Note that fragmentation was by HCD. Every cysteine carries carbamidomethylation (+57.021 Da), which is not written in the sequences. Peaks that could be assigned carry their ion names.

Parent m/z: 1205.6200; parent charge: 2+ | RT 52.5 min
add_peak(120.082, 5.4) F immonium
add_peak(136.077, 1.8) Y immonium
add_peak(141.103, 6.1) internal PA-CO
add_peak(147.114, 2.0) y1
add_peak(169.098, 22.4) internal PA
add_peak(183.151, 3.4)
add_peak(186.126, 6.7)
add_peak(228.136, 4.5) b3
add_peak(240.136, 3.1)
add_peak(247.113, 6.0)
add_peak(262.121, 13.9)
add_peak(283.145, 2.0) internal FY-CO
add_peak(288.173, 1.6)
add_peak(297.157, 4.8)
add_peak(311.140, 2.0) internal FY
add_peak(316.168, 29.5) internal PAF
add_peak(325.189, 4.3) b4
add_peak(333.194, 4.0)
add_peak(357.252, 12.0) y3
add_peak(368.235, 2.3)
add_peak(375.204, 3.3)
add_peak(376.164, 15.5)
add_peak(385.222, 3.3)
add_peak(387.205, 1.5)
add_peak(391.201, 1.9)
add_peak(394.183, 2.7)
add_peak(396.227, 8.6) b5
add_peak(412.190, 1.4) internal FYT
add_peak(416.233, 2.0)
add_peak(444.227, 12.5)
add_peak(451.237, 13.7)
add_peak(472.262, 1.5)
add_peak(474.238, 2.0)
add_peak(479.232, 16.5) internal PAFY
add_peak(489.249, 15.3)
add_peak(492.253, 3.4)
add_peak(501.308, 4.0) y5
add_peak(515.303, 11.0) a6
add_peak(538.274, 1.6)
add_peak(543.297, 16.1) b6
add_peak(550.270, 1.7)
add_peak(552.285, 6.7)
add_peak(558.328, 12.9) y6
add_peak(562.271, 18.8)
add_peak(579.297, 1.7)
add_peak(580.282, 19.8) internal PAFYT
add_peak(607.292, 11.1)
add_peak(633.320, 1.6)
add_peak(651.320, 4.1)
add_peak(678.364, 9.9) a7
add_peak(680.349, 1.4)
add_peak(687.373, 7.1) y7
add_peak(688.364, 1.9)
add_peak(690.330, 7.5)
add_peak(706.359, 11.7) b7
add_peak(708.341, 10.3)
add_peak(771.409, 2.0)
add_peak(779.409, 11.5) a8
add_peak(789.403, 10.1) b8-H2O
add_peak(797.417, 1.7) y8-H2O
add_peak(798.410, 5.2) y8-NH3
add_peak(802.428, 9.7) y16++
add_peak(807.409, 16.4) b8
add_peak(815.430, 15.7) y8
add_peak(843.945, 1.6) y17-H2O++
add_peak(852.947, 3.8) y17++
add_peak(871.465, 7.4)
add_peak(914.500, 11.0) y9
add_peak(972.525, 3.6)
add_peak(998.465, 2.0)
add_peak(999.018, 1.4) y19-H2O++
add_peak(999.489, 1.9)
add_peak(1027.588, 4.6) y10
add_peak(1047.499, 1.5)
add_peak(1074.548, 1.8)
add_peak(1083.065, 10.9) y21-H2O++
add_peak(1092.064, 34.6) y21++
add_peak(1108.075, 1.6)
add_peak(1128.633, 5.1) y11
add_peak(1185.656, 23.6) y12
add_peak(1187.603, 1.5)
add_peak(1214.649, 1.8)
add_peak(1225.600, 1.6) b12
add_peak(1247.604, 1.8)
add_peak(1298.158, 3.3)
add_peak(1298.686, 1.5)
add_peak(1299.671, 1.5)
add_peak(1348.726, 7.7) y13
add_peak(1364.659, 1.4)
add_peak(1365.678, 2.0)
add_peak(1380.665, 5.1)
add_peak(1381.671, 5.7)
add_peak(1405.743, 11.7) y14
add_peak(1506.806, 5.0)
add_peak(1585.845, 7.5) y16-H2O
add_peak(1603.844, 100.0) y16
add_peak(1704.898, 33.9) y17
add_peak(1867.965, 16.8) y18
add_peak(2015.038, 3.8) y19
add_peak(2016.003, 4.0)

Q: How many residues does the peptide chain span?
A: It contains 24 residues.

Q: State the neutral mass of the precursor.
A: 2409.225 Da, where the mass equals 2 times (m/z − 1.00728).

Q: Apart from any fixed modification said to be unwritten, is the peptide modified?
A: None.

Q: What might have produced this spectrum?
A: AGVPAFYTPTGYGTLVQEGGSPIK
Match confidence: 0.90
Other candidates: none close

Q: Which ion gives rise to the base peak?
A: Identity of m/z 1603.844: y16 - the last 16 residues (PTGYGTLVQEGGSPIK), charge 1+.